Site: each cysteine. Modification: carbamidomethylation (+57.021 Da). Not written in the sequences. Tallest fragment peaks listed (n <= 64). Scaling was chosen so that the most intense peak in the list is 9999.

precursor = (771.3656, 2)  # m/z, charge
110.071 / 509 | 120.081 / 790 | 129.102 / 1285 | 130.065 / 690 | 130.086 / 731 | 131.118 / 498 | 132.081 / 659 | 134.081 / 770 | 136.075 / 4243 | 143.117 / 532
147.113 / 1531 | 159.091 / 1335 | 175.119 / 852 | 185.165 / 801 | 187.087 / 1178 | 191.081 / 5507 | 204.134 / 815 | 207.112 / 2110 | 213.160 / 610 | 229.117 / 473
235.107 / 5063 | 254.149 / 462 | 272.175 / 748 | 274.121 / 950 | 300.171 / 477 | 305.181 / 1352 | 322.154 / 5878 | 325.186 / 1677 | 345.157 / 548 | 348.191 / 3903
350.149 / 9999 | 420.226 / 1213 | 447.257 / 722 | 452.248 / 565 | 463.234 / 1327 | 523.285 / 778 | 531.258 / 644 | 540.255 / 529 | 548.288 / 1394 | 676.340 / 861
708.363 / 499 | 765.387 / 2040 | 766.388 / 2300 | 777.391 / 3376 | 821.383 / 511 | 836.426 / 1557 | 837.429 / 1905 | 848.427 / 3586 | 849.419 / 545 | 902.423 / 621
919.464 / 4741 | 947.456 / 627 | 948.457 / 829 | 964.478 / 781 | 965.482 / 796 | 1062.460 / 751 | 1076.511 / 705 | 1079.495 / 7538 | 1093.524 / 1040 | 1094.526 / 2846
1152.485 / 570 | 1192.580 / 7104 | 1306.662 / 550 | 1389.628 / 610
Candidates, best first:
- YWLCAATQQCIK (99%)
Modifications: only the fixed ones
Molecular formula: C68H104N18O19S2
Theoretical neutral mass: 1540.7167 Da
Backbone bonds with an ion: 9 of 11
Residues the ladder does not order: Y1-W2, C10-I11
Peak annotations: 129.102 = y1-H2O, 130.086 = y1-NH3, 136.075 = immonium Y, 147.113 = y1, 159.091 = immonium W, 272.175 = WL-CO internal, 274.121 = LC internal, 300.171 = WL internal, 322.154 = a2, 345.157 = LCA internal, 350.149 = b2, 420.226 = y3, 463.234 = b3, 531.258 = y4-NH3, 540.255 = y9 2+, 548.288 = y4, 676.340 = y5, 777.391 = y6, 848.427 = y7, 919.464 = y8, 1062.460 = y9-NH3, 1079.495 = y9, 1192.580 = y10

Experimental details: The analysed material came from Marchantia polymorpha. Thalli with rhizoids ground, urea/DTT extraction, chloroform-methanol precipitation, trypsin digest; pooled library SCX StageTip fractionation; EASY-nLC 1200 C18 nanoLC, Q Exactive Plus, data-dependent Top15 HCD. Cleaved with trypsin. MS2 spectra: HCD, acquired on Q Exactive Plus.